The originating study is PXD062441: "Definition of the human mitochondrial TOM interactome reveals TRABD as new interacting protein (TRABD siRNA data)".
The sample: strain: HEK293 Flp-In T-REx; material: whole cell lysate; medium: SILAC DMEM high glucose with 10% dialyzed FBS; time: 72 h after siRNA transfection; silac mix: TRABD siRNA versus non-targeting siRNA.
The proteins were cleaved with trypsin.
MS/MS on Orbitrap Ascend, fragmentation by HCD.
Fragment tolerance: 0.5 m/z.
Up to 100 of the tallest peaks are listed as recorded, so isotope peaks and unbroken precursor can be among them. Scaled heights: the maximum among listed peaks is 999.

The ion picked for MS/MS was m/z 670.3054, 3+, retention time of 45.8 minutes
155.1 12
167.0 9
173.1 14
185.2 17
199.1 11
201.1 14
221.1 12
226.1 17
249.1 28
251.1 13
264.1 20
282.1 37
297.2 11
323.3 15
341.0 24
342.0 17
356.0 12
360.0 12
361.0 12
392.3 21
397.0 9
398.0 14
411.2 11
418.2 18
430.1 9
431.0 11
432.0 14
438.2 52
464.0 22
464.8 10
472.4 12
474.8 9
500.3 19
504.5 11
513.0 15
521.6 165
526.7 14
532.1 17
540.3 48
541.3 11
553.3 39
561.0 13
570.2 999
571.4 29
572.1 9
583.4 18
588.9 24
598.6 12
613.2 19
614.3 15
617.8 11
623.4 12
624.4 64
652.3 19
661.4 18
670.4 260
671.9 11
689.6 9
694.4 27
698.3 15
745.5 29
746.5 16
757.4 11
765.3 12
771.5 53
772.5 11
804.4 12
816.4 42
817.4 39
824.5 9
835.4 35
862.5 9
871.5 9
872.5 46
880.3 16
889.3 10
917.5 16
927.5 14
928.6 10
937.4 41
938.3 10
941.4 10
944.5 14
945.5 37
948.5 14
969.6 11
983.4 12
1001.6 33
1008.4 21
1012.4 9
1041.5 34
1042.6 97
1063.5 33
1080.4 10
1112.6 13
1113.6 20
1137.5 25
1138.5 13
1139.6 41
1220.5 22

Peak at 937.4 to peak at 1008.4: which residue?
gap=71.0; residue=alanine (A); residue mass=71.0

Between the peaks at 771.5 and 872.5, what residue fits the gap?
The step is 101.0; threonine (T) has residue mass 101.0 and matches it.

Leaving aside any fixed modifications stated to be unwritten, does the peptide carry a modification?
Affirmative: carbamidomethylation on C3 and a heavy SILAC label on R19.

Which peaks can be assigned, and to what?
282.1 → y2
438.2 → y4
553.3 → y5
624.4 → y6
771.5 → y7
872.5 → y8
1001.6 → y9
540.3 → b4
694.4 → b6
937.4 → b9
1008.4 → b10
1137.5 → b11
264.1 → y2-H2O
1220.5 → b12-H2O
541.3 → b4 13C
772.5 → y7 13C
938.3 → b9 13C
1138.5 → b11 13C

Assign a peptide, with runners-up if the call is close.
HLC(+57.02)EPGADGAETFADGVPR(+10.01)
Confidence in the match: confident, 99%

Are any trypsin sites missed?
No.

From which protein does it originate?
Chromodomain-helicase-DNA-binding protein 5 (CHD5, Q8TDI0), residues 1474 to 1492; number of other genes with the same peptide: 1.

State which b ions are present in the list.
b4, b6, b9, b10 and b11.

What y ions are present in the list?
y2, y4, y5, y6, y7, y8 and y9.